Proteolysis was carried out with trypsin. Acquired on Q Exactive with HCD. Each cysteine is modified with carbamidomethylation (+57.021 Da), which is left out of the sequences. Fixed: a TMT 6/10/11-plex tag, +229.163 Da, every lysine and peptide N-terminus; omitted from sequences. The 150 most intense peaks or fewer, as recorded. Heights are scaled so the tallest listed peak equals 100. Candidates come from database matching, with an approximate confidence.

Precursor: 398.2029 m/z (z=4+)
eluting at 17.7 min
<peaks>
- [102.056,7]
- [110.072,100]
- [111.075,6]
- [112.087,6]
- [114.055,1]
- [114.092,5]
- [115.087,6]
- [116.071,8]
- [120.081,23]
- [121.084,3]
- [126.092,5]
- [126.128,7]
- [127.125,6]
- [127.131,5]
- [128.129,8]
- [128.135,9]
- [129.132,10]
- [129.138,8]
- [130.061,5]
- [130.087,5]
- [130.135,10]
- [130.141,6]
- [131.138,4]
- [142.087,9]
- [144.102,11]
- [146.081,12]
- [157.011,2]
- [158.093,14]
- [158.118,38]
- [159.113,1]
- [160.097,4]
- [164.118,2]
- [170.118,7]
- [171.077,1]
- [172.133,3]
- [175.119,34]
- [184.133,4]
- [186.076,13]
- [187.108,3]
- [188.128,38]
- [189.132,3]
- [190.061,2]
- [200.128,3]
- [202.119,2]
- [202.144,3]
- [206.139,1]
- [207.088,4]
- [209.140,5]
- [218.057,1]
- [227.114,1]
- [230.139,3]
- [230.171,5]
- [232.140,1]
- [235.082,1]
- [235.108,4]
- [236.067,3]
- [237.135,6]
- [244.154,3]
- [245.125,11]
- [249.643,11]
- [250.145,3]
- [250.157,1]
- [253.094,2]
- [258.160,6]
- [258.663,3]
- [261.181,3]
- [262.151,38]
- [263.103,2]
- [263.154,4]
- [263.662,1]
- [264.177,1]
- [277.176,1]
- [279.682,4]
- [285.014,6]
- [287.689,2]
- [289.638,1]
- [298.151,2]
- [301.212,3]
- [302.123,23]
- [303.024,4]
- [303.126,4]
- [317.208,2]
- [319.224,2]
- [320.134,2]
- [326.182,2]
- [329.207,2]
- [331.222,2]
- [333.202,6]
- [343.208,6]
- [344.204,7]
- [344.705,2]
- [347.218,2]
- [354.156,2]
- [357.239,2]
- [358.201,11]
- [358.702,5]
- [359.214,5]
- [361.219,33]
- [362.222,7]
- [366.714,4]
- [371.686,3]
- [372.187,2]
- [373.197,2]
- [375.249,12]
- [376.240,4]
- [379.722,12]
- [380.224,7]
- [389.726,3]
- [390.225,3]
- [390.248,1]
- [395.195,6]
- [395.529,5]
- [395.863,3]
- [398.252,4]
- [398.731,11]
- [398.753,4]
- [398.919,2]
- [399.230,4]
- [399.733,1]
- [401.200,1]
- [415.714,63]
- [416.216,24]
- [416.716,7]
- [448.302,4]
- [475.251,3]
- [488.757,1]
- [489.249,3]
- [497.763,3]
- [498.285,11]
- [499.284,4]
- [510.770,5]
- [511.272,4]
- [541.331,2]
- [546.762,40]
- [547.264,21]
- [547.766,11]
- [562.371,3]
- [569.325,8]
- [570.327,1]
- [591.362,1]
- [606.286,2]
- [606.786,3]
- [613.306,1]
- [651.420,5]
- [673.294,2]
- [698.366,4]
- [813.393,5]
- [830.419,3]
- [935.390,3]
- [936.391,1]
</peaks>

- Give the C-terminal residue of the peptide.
  R (arginine).

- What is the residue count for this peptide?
  11 residues in total.

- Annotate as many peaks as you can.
  - y1+ +R, 175.119
- y2+ +S, 262.151
- y3+ +V, 361.219
- y4++ +H, 249.643
- y5+ +D, 613.306
- b1+ +E, 359.214
- b2++ +R, 258.160
- b4++ +AE, 358.201
- b5+ +D, 830.419
- b5++, 415.714
- b6++ +F, 489.249
- b7++ +D, 546.762
- y1-NH3+, 158.093
- y2-NH3+, 245.125
- y3-H2O+, 343.208
- y5-H2O++, 298.151
- y6-H2O++, 371.686
- b3-NH3+, 569.325
- b4-NH3+, 698.366
- b5-NH3+, 813.393
- b8-H2O++, 606.286
- a1+, 331.222
- internal-VS-CO, 159.113
- internal-VS, 187.108
- internal-HV-CO, 209.140
- internal-DF-CO, 235.108
- internal-HV, 237.135
- internal-DH, 253.094
- internal-DF, 263.103
- E immonium, 102.056
- H immonium, 110.072
- R-NH3 immonium, 112.087
- F immonium, 120.081
- whole tag, 230.171
- reporter, 126.128
- reporter, 127.125
- reporter, 127.131
- reporter, 128.129
- reporter, 128.135
- reporter, 129.132
- reporter, 129.138
- reporter, 130.135
- reporter, 130.141
- reporter, 131.138
- H immonium M+1, 111.075
- F immonium M+1, 121.084
- y4++ M+1, 250.145
- b2++ M+1, 258.663
- y2+ M+1, 263.154
- b4++ M+1, 358.702
- y3+ M+1, 362.222
- y6-H2O++ M+1, 372.187
- b5++ M+1, 416.216
- b5++ M+2, 416.716
- b7++ M+1, 547.264
- b7++ M+2, 547.766
- b3-NH3+ M+1, 570.327
- b8-H2O++ M+1, 606.786

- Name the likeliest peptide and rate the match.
  ERAEDFDHVSR - 99%

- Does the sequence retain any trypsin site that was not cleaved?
  1, on the C-terminal side of R2.

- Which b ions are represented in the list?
  b1, b2, b4, b5, b6 and b7.

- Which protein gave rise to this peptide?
  OTU domain-containing protein 4 (Otud4, B2RRE7), residues 424 to 434.